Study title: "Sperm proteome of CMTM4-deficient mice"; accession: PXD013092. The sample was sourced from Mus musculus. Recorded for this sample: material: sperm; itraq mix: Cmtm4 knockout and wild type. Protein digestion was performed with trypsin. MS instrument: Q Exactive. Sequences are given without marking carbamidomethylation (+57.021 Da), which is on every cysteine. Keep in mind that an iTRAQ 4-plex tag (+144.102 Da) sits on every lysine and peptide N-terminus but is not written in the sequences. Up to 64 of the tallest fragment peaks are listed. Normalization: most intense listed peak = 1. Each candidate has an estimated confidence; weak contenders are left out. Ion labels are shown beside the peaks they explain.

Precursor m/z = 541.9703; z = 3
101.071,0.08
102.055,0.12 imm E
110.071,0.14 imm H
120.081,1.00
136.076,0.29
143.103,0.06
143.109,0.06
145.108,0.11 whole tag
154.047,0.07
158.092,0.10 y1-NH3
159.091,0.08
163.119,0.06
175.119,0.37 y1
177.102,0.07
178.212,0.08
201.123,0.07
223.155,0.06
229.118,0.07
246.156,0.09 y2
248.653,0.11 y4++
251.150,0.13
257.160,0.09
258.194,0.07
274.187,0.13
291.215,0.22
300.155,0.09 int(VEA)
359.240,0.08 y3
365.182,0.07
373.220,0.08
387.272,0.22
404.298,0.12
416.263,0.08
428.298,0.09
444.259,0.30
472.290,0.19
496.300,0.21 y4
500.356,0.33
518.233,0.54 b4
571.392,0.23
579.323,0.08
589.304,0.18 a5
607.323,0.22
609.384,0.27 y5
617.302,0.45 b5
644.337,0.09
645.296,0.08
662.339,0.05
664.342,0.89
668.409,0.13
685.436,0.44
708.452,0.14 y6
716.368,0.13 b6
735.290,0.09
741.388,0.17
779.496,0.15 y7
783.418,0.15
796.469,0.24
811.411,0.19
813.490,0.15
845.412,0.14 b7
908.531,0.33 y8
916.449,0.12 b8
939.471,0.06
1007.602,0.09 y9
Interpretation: DGSNVVEAVLHLAR (99%)
Mods: only the fixed ones; Calculated monoisotopic mass: 1622.8862 Da; Precursor error: +1.8 ppm; Backbone bonds with an ion: 10 of 13; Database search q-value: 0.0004; Measured neutral mass: 1622.889 Da; Order not shown by the fragments: D1-N4
Apparently also in the isolation window: LGEYGFQNALIVR/3 at m/z 541.97, with y2 274.187, y3 387.272, b3 444.259, y4 500.356, y5 571.392, b4 607.323, b5 664.342, y6 685.436, b6 811.411, y7 813.490, b7 939.471